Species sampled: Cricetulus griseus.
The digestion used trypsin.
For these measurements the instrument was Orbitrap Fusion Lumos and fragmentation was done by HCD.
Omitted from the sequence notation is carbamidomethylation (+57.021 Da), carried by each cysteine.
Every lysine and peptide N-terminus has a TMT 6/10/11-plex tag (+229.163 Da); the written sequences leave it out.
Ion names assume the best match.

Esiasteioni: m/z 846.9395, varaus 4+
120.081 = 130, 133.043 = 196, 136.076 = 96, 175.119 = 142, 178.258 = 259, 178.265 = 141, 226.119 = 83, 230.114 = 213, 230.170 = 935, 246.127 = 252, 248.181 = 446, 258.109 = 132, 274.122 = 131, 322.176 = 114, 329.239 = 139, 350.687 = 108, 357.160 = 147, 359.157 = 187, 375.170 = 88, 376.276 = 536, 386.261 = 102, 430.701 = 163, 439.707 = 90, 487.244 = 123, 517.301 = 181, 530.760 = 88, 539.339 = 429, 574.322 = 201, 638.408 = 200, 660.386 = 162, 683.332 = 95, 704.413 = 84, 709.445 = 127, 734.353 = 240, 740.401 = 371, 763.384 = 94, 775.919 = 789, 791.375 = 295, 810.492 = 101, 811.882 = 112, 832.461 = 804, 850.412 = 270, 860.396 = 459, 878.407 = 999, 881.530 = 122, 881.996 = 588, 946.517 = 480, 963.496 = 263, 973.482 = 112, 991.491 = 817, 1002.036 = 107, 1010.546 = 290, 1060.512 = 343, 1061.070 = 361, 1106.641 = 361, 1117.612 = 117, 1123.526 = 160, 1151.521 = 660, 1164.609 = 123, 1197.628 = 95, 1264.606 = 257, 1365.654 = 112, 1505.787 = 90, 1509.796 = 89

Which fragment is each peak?
133.043 immonium C(cam), 136.076 immonium Y, 226.119 int(PQ), 230.114 int(TQ), 230.170 cleaved tag, 246.127 int(IC-CO), 258.109 int(QE), 274.122 int(IC), 329.239 b1, 357.160 int(CIT-H2O), 359.157 int(TQE), 375.170 int(CIT), 376.276 y1, 386.261 b2, 517.301 b3, 539.339 y2, 574.322 b4, 638.408 y3, 660.386 y10++, 709.445 y4, 734.353 b5, 740.401 y11++, 763.384 a6, 775.919 y12++, 791.375 b6, 810.492 y5, 832.461 y13++, 850.412 a7, 860.396 b7-H2O, 878.407 b7, 881.530 y6, 881.996 y14++, 946.517 y15++, 963.496 a8, 973.482 b8-H2O, 991.491 b8, 1002.036 y16-NH3++, 1010.546 y16++, 1061.070 y17++, 1106.641 y8, 1117.612 y18++, 1123.526 a9, 1151.521 b9, 1197.628 y19++, 1264.606 b10, 1365.654 b11

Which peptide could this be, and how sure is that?
VGMGCGSICITQEVLACGRPQATAVYK, 99%

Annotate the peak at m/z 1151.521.
The ion b9 gives the peak at m/z 1151.521; it corresponds to the first 9 residues (VGMGCGSIC), charge 1+.

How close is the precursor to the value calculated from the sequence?
Computed m/z 846.9380, giving +1.8 ppm error.

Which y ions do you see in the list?
y1, y2, y3, y4, y5, y6, y8, y10, y11, y12, y13, y14, y15, y16, y17, y18 and y19.

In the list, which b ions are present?
b1, b2, b3, b4, b5, b6, b7, b8, b9, b10 and b11.